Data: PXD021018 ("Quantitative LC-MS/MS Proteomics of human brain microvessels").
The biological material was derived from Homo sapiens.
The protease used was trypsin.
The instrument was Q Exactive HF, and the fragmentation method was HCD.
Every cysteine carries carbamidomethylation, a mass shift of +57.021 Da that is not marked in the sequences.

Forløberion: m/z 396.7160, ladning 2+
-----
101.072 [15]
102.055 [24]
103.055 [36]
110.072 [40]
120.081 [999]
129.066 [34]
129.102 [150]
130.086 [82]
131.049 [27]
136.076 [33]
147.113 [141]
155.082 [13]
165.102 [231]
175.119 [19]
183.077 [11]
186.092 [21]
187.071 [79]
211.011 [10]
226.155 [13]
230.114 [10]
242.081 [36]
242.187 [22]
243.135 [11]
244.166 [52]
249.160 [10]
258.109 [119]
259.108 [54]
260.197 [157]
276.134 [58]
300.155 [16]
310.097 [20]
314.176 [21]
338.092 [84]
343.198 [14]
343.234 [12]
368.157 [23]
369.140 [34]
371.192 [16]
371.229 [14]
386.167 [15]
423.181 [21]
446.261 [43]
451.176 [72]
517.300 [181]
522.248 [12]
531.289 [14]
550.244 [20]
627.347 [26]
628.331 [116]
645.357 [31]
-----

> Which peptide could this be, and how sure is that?
FQAGELK, 0.99

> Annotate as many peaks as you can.
147.113 is y(1) | 260.197 is y(2) | 446.261 is y(4) | 517.300 is y(5) | 645.357 is y(6) | 276.134 is b(2) | 129.102 is y(1)-H2O | 130.086 is y(1)-NH3 | 242.187 is y(2)-H2O | 371.229 is y(3)-H2O | 627.347 is y(6)-H2O | 628.331 is y(6)-NH3 | 314.176 is y(6)-H2O 2+ | 259.108 is b(2)-NH3 | 129.066 is internal AG | 187.071 is internal GE | 243.135 is internal EL | 258.109 is internal AGE | 300.155 is internal GEL | 371.192 is internal AGEL | 386.167 is internal QAGE | 101.072 is imm. Q | 102.055 is imm. E | 120.081 is imm. F

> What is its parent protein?
Annexin A5 (ANXA5, P08758), residues 180 to 186.

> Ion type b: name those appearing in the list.
b2.

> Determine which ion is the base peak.
The signal at m/z 120.081 is annotated imm. F: the immonium ion of phenylalanine.